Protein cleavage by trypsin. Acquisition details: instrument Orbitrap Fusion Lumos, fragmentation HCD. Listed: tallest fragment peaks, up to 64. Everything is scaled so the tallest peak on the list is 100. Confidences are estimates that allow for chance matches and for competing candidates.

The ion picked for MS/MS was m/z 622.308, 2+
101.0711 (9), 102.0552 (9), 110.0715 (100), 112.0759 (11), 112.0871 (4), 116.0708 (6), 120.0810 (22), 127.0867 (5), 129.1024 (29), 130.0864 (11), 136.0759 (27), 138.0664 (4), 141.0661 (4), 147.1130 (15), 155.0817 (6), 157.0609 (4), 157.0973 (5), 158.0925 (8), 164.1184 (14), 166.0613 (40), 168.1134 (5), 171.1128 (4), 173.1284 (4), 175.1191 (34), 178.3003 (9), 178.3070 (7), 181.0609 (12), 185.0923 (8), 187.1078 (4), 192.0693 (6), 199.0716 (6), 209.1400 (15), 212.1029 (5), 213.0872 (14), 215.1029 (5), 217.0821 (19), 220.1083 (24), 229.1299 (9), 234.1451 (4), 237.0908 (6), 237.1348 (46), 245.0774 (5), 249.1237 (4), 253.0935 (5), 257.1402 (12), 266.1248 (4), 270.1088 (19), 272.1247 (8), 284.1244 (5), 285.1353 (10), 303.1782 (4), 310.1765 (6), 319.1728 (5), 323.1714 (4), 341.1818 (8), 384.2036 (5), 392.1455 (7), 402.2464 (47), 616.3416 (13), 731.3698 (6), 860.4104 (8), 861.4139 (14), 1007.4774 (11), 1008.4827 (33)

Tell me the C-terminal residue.
It is arginine (R).

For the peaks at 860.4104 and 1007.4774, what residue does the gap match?
For a gap of 147.0670, the match is phenylalanine (F), with residue mass 147.0684.

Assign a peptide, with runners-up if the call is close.
* VHFEDVDGVAR, probability 99%

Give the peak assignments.
mz,ion
102.0552,imm. E
110.0715,imm. H
112.0871,imm. R-NH3
120.0810,imm. F
158.0925,y1-NH3
175.1191,y1
209.1400,a2
229.1299,y2-NH3
237.1348,b2
272.1247,int VDG
384.2036,b3
392.1455,int FED
402.2464,y4
616.3416,y6
731.3698,y7
860.4104,y8
1007.4774,y9

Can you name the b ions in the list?
b2 and b3.

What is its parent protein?
Tyrosinase copper-binding domain-containing protein (O3P69_015327, A0AAW0T3R8), residues 298 to 308.